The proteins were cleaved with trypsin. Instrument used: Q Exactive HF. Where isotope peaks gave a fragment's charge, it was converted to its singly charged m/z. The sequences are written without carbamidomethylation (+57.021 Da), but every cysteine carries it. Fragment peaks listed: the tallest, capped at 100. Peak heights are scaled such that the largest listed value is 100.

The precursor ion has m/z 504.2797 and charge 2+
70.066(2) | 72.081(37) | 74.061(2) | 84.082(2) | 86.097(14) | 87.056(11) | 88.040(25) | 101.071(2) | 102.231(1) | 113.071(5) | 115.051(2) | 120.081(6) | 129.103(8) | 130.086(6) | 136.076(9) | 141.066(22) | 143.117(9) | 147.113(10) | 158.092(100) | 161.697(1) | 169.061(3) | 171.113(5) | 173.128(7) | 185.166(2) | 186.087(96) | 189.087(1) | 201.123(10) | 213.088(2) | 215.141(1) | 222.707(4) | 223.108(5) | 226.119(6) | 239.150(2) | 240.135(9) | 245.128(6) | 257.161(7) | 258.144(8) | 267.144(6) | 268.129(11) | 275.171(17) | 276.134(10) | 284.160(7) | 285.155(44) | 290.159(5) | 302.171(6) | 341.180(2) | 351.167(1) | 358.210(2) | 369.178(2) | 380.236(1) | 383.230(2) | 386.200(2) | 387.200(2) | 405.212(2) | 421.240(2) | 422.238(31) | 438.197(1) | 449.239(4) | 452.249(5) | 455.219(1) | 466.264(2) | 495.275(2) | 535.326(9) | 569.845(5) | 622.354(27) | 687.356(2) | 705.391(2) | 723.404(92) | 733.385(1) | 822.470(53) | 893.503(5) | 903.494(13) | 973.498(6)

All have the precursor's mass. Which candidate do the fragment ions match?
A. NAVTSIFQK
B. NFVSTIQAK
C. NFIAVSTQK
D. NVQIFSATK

Answer: A, NAVTSIFQK.

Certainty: very strong, 99%
Peaks accounted for:
mz,ion
147.113,y1
275.171,y2
422.238,y3
535.326,y4
622.354,y5
723.404,y6
822.470,y7
893.503,y8
186.087,b2
285.155,b3
386.200,b4
733.385,b7
129.103,y1-H2O
130.086,y1-NH3
258.144,y2-NH3
405.212,y3-NH3
705.391,y6-H2O
169.061,b2-NH3
267.144,b3-H2O
268.129,b3-NH3
369.178,b4-NH3
455.219,b5-H2O
87.056,a1
158.092,a2
257.161,a3
358.210,a4
495.275,precursor-H2O(2+)
143.117,AV-CO internal
171.113,AV internal
173.128,VT-CO internal
189.087,TS internal
201.123,VT internal
276.134,FQ internal
284.160,TSI-H2O internal
302.171,TSI internal
449.239,TSIF internal
72.081,imm V
74.061,imm T
84.082,imm K-NH3
86.097,imm L/I
101.071,imm Q
120.081,imm F